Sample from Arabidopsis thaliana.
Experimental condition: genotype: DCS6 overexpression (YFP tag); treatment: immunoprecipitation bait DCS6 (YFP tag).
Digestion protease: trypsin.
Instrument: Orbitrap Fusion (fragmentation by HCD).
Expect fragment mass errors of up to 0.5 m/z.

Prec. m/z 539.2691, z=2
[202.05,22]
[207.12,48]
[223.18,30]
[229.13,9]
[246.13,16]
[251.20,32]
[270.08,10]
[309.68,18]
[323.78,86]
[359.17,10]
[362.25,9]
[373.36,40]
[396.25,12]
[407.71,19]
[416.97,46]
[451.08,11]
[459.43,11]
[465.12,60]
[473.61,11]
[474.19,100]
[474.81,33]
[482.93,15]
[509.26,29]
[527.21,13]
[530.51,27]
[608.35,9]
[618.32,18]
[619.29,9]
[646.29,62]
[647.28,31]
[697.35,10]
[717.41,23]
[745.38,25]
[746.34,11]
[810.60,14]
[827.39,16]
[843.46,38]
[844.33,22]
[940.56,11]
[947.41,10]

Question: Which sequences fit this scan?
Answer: HLEEHVSNL
Probability: 99%

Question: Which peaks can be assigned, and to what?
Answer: 246.13 y2; 827.39 y7; 940.56 y8; 251.20 b2; 509.26 b4; 646.29 b5; 323.78 b5^2; 745.38 b6; 373.36 b6^2; 416.97 b7^2; 229.13 y2-NH3; 362.25 b3-H2O; 223.18 a2; 618.32 a5; 717.41 a6; 530.51 precursor-H2O^2; 647.28 b5 isotope; 746.34 b6 isotope

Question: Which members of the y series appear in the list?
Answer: y2, y7 and y8.

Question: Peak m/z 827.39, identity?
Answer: The annotation at m/z 827.39 is y7, which stands for the last 7 residues (EEHVSNL), charge 1+.

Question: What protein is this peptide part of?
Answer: 26S proteasome non-ATPase regulatory subunit 14 homolog (RPN11, Q9LT08), residues 282 to 290 (shared; other genes: 1).

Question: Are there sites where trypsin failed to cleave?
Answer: Zero missed sites.